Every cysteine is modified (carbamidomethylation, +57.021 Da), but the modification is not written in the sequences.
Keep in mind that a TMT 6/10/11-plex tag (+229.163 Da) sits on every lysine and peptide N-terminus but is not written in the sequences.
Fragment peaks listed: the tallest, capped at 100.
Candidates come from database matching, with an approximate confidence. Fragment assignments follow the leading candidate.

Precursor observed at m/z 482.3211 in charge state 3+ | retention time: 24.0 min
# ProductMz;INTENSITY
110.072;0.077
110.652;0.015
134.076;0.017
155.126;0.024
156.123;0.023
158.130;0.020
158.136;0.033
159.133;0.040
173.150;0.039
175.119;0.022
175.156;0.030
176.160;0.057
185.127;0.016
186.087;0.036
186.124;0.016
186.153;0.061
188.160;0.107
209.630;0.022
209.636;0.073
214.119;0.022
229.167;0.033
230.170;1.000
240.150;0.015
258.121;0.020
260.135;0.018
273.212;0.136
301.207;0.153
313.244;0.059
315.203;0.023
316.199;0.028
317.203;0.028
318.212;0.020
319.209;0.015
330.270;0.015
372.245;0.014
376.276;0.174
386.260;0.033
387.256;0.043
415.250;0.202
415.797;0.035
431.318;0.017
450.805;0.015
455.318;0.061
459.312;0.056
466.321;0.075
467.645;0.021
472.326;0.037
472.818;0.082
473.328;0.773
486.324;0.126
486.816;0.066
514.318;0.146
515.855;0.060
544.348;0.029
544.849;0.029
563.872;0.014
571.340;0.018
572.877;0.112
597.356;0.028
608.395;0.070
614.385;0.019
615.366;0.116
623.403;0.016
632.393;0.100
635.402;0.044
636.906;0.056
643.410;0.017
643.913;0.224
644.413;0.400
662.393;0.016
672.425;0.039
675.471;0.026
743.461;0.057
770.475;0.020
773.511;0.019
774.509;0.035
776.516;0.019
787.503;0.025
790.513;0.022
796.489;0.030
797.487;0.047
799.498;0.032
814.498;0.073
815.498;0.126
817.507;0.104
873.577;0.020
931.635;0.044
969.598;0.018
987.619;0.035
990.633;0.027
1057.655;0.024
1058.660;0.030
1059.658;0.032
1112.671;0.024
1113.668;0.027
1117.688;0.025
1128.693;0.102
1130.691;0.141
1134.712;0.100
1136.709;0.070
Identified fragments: y1 +K at 376.276, y2 +P at 473.328, y3++ +K at 415.797, y4 +T at 931.635, y4++ at 466.321, y5++ +V at 515.855, y6++ +N at 572.877, b1 +A at 301.207, b2 +N at 415.250, b3 +V at 514.318, b4 +T at 615.366, b5++ +K at 486.816, y2-H2O at 455.318, y6-H2O++ at 563.872, b4-H2O at 597.356, a1 at 273.212, a2 at 387.256, a3 at 486.324, NVTK internal at 672.425, intact tag at 230.170
Best candidate: ANVTKPK
Certainty: confident
Calculated mass: 1443.9382 Da | Error: +2.3 ppm | Share of listed intensity explained: 48% | Cleavages seen: 6 of 6 | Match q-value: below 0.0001 | Species: Homo sapiens | Neutral mass: 1443.941 Da

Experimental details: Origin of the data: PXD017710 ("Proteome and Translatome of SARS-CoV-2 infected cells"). Derived from Homo sapiens. Recorded for this sample: run type: fraction series; material: cells; fraction: 7. Protein cleavage by trypsin. The measurements used Q Exactive HF as the mass spectrometer and HCD for fragmentation.